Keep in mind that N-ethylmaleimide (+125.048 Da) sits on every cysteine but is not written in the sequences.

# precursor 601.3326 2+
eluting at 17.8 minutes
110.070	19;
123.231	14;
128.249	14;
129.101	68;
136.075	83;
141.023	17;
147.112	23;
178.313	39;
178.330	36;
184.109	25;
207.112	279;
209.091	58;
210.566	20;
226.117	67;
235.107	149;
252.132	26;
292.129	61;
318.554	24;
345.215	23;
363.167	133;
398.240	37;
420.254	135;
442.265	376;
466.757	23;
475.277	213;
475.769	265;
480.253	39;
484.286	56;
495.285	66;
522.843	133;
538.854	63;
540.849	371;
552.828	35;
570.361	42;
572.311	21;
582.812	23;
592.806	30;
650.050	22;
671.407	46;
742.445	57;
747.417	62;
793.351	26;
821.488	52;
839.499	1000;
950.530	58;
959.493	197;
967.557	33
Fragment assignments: y1 +K 147.11 | y3 +PT 345.22 | y4 +P 442.27 | y5 +K 570.36 | y6 +T 671.41 | y7 +A 742.45 | y8 +P 839.50 | y8^2+ 420.25 | y9 +Q 967.56 | y9^2+ 484.29 | b2 +AY 235.11 | b3 +Q 363.17 | y1-H2O 129.10 | y8-H2O 821.49 | y9-NH3 950.53 | y9-H2O^2+ 475.28 | y9-NH3^2+ 475.77 | a2 207.11 | internal QP 226.12 | internal YQ 292.13 | internal PATK 398.24 | Y immonium 136.08
Possible identities:
1) AYQPATKPPTK: confident, 99%
Modifications: none
Molecular formula: C55H88N14O16
Theoretical neutral mass: 1200.6503 Da
Matched intensity: 70%
Neutral mass: 1200.651 Da
Termini: one end was not made by the enzyme

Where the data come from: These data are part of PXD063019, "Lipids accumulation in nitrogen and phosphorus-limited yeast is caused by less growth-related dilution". The study covers Yarrowia lipolytica and Rhodotorula toruloides. The sample was digested using trypsin. The fragmentation method was HCD.